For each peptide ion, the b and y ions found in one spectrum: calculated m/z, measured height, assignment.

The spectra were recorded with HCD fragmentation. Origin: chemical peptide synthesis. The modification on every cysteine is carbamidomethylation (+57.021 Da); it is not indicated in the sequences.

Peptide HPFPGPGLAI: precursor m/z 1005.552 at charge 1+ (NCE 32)
235.119 = 11.0 <b(2)>
382.187 = 6.9 <b(3)>
470.297 = 20.2 <y(5)>
479.240 = 1.5 <b(4)>
527.319 = 6.6 <y(6)>
536.262 = 1.7 <b(5)>
624.372 = 100.0 <y(7)>
771.440 = 34.7 <y(8)>
803.420 = 1.8 <b(8)>
868.493 = 9.5 <y(9)>
874.457 = 5.8 <b(9)>

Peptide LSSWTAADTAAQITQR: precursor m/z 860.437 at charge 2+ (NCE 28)
175.119 = 12.8 <y(1)>
201.123 = 6.5 <b(2)>
288.155 = 5.0 <b(3)>
303.178 = 11.9 <y(2)>
404.225 = 48.3 <y(3)>
474.235 = 5.8 <b(4)>
502.262 = 1.1 <y(9) 2+>
517.309 = 24.9 <y(4)>
573.299 = 1.6 <y(11) 2+>
575.282 = 8.8 <b(5)>
623.823 = 3.1 <y(12) 2+>
645.368 = 30.0 <y(5)>
646.320 = 9.5 <b(6)>
716.405 = 49.1 <y(6)>
716.863 = 6.9 <y(13) 2+>
760.379 = 2.0 <y(14) 2+>
787.442 = 38.7 <y(7)>
803.895 = 0.9 <y(15) 2+>
832.384 = 4.5 <b(8)>
888.490 = 52.2 <y(8)>
933.431 = 3.4 <b(9)>
1003.517 = 86.4 <y(9)>
1074.554 = 100.0 <y(10)>
1145.591 = 89.6 <y(11)>
1203.564 = 2.4 <b(12)>
1246.639 = 68.1 <y(12)>
1316.648 = 1.2 <b(13)>
1432.718 = 3.7 <y(13)>
1519.750 = 3.1 <y(14)>

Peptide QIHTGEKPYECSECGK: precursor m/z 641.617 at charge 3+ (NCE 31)
147.113 = 41.5 <y(1)>
204.134 = 41.3 <y(2)>
364.165 = 50.0 <y(3)>
379.209 = 10.9 <b(3)>
493.208 = 13.8 <y(4)>
565.218 = 64.6 <y(9) 2+>
580.240 = 31.7 <y(5)>
629.266 = 26.6 <y(10) 2+>
666.321 = 10.6 <b(6)>
722.298 = 40.0 <y(12) 2+>
740.270 = 50.4 <y(6)>
772.821 = 74.8 <y(13) 2+>
841.351 = 97.3 <y(14) 2+>
869.313 = 56.9 <y(7)>
1032.376 = 34.9 <y(8)>
1129.429 = 100.0 <y(9)>

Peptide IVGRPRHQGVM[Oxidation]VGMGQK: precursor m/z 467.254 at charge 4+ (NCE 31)
147.113 = 22.1 <y(1)>
213.160 = 3.1 <b(2)>
232.120 = 1.0 <y(4) 2+>
260.631 = 1.2 <y(5) 2+>
275.171 = 3.4 <y(2)>
310.165 = 1.3 <y(6) 2+>
315.523 = 1.8 <b(8) 3+>
332.193 = 28.7 <y(3)>
334.530 = 15.2 <b(9) 3+>
367.553 = 17.9 <b(10) 3+>
383.683 = 1.8 <y(7) 2+>
408.751 = 3.3 <b(7) 2+>
416.565 = 46.7 <b(11) 3+>
426.282 = 1.3 <b(4)>
449.587 = 2.7 <b(12) 3+>
463.233 = 30.1 <y(4)>
468.594 = 2.3 <b(13) 3+>
472.780 = 4.6 <b(8) 2+>
501.291 = 49.9 <b(9) 2+>
520.255 = 63.6 <y(5)>
550.825 = 100.0 <b(10) 2+>
551.952 = 8.8 <y(15) 3+>
584.975 = 11.8 <y(16) 3+>
619.323 = 24.9 <y(6)>
624.343 = 64.9 <b(11) 2+>
673.877 = 2.2 <b(12) 2+>
702.388 = 15.8 <b(13) 2+>
766.359 = 3.4 <y(7)>
767.908 = 1.4 <b(14) 2+>
796.419 = 1.4 <b(15) 2+>

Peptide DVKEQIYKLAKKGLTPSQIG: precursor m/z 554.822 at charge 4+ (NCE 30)
189.123 = 31.8 <y(2)>
215.103 = 7.1 <b(2)>
343.198 = 2.4 <b(3)>
472.240 = 4.1 <b(4)>
559.316 = 6.4 <b(9) 2+>
572.673 = 15.2 <b(15) 3+>
594.835 = 2.8 <b(10) 2+>
605.024 = 7.8 <b(16) 3+>
634.035 = 63.4 <b(17) 3+>
658.882 = 4.3 <b(11) 2+>
668.061 = 6.2 <y(18) 3+>
676.721 = 100.0 <b(18) 3+>
713.383 = 7.6 <b(6)>
807.983 = 2.9 <b(14) 2+>
858.506 = 12.5 <b(15) 2+>
876.446 = 6.2 <b(7)>
900.515 = 5.6 <y(9)>
950.549 = 4.5 <b(17) 2+>

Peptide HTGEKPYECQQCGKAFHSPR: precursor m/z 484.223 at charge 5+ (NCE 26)
175.119 = 9.1 <y(1)>
180.106 = 11.3 <y(3) 2+>
239.114 = 15.3 <b(2)>
248.635 = 7.3 <y(4) 2+>
272.172 = 24.7 <y(2)>
296.135 = 4.2 <b(3)>
353.843 = 4.7 <y(9) 3+>
357.688 = 3.7 <y(6) 2+>
359.204 = 100.0 <y(3)>
410.845 = 4.7 <b(10) 3+>
421.735 = 4.0 <y(7) 2+>
425.178 = 11.9 <b(4)>
450.246 = 45.0 <y(8) 2+>
453.531 = 4.0 <b(11) 3+>
471.719 = 12.7 <b(8) 2+>
492.559 = 7.8 <y(12) 3+>
496.263 = 9.4 <y(4)>
530.261 = 80.4 <y(9) 2+>
535.573 = 7.8 <y(13) 3+>
551.735 = 20.3 <b(9) 2+>
553.273 = 13.1 <b(5)>
589.928 = 12.4 <y(14) 3+>
592.259 = 8.0 <b(15) 3+>
594.291 = 14.3 <y(10) 2+>
615.764 = 12.1 <b(10) 2+>
622.279 = 25.4 <y(15) 3+>
641.282 = 19.6 <b(16) 3+>
679.793 = 8.1 <b(11) 2+>

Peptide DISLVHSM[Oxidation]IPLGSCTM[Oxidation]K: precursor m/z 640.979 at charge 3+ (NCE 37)
147.113 = 96.4 <y(1)>
229.118 = 100.0 <b(2)>
294.148 = 31.6 <y(2)>
316.150 = 13.5 <b(3)>
395.196 = 16.5 <y(3)>
429.234 = 14.2 <b(4)>
455.212 = 19.5 <y(8) 2+>
528.303 = 8.1 <b(5)>
555.227 = 8.0 <y(4)>
642.259 = 11.6 <y(5)>
697.317 = 14.6 <y(12) 2+>
699.280 = 73.6 <y(6)>
752.394 = 38.3 <b(7)>
812.364 = 33.6 <y(7)>
846.910 = 7.6 <y(15) 2+>
899.429 = 53.6 <b(8)>
909.417 = 84.6 <y(8)>
1012.513 = 27.2 <b(9)>
1256.568 = 7.0 <y(11)>

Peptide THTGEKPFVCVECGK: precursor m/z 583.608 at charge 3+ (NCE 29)
147.113 = 26.3 <y(1)>
204.134 = 16.1 <y(2)>
239.114 = 100.0 <b(2)>
340.162 = 14.3 <b(3)>
364.165 = 18.2 <y(3)>
376.657 = 3.2 <y(6) 2+>
449.725 = 4.1 <b(8) 2+>
493.208 = 13.1 <y(4)>
499.259 = 4.2 <b(9) 2+>
526.226 = 7.7 <b(5)>
548.252 = 25.3 <y(9) 2+>
579.274 = 8.6 <b(10) 2+>
592.276 = 17.5 <y(5)>
612.299 = 11.9 <y(10) 2+>
654.321 = 5.1 <b(6)>
676.820 = 4.7 <y(11) 2+>
693.330 = 2.6 <b(12) 2+>
705.331 = 20.2 <y(12) 2+>
752.307 = 38.6 <y(6)>
755.855 = 82.4 <y(13) 2+>
773.345 = 3.0 <b(13) 2+>
801.856 = 2.8 <b(14) 2+>
851.375 = 23.1 <y(7)>
997.510 = 2.5 <b(9)>
998.443 = 8.6 <y(8)>
1095.496 = 44.3 <y(9)>

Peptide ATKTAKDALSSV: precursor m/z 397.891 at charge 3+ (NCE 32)
118.086 = 100.0 <y(1)>
173.092 = 21.2 <b(2)>
205.118 = 37.3 <y(2)>
301.187 = 12.2 <b(3)>
358.701 = 8.8 <b(7) 2+>
394.219 = 11.1 <b(8) 2+>
402.235 = 14.6 <b(4)>
473.272 = 11.9 <b(5)>
601.367 = 5.7 <b(6)>
716.394 = 8.9 <b(7)>
787.431 = 7.3 <b(8)>

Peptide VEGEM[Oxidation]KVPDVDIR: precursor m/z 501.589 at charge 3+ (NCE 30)
175.119 = 8.8 <y(1)>
229.118 = 22.5 <b(2)>
286.140 = 1.1 <b(3)>
288.203 = 29.8 <y(2)>
357.693 = 22.6 <y(6) 2+>
395.194 = 1.0 <b(7) 2+>
403.230 = 4.7 <y(3)>
544.792 = 4.9 <y(9) 2+>
617.325 = 13.2 <y(5)>
637.824 = 27.3 <y(11) 2+>
690.313 = 10.4 <b(6)>
702.345 = 15.8 <y(12) 2+>
714.378 = 100.0 <y(6)>
789.381 = 4.3 <b(7)>
813.446 = 11.9 <y(7)>
941.541 = 5.2 <y(8)>

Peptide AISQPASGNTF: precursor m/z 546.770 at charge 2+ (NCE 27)
166.086 = 77.3 <y(1)>
185.128 = 74.0 <b(2)>
267.134 = 49.5 <y(2)>
272.160 = 13.6 <b(3)>
381.177 = 2.2 <y(3)>
400.219 = 17.7 <b(4)>
438.198 = 2.5 <y(4)>
497.272 = 3.4 <b(5)>
525.230 = 11.5 <y(5)>
568.309 = 10.4 <b(6)>
596.267 = 3.2 <y(6)>
655.341 = 6.6 <b(7)>
693.320 = 100.0 <y(7)>
712.362 = 6.2 <b(8)>
821.379 = 2.7 <y(8)>
826.405 = 17.0 <b(9)>
908.411 = 3.1 <y(9)>
927.453 = 19.8 <b(10)>

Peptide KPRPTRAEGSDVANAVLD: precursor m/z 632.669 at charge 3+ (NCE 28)
134.045 = 3.1 <y(1)>
226.155 = 0.5 <b(2)>
247.129 = 30.3 <y(2)>
346.197 = 1.2 <y(3)>
598.313 = 6.1 <b(11) 2+>
647.847 = 7.6 <b(12) 2+>
683.365 = 16.0 <b(13) 2+>
740.387 = 35.7 <b(14) 2+>
775.905 = 76.7 <b(15) 2+>
825.440 = 100.0 <b(16) 2+>
881.982 = 1.9 <b(17) 2+>